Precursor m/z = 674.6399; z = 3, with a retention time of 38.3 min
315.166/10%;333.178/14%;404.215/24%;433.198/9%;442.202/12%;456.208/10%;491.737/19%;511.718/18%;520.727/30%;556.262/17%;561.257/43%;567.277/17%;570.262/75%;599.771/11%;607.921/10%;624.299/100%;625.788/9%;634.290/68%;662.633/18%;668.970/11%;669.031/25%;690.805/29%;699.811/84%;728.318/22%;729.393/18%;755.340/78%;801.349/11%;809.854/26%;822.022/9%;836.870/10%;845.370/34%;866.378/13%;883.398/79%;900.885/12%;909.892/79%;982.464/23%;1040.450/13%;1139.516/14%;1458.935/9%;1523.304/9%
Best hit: MRFTSGSGSEVQMGYAEGK
Confidence in the match: 99%
Lower-ranked matches: none found
Mods: none
Molecular formula: C84H132N24O30S2
Error: -0.2 ppm
Explained intensity: 89%
Bonds covered: 10 of 18
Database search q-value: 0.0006
Neutral mass: 2020.898 Da
Residues the ladder does not order: M1-G8, G18-K19
Annotation:
m/z 624.299: y6+
m/z 699.811: b13++
m/z 883.398: y8+
m/z 909.892: b17++
m/z 755.340: y7+
m/z 570.262: b11++
m/z 634.290: b12++
m/z 561.257: b11-H2O++
m/z 845.370: b16++
m/z 520.727: b10++
m/z 690.805: b13-H2O++
m/z 809.854: b15++
m/z 404.215: y4+
m/z 982.464: y9+
m/z 728.318: b14++
m/z 491.737: y9++
m/z 511.718: b10-H2O++
m/z 556.262: y10++
m/z 567.277: y5+
m/z 1139.516: b11+
m/z 333.178: y3+
m/z 1040.450: b10+
m/z 866.378: y8-NH3+
m/z 442.202: y8++
m/z 900.885: b17-H2O++
m/z 599.771: y11++
m/z 668.970: precursor-NH3+++
m/z 315.166: y3-H2O+
m/z 456.208: b9++
m/z 433.198: y8-H2O++

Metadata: The sample was sourced from Salmonella enterica subsp. enterica serovar Typhimurium str. LT2. Experimental condition: strain: LT2; treatment: DSSO cross-linker. Cleaved with trypsin. Instrument = Orbitrap Fusion Lumos; fragmentation = CID.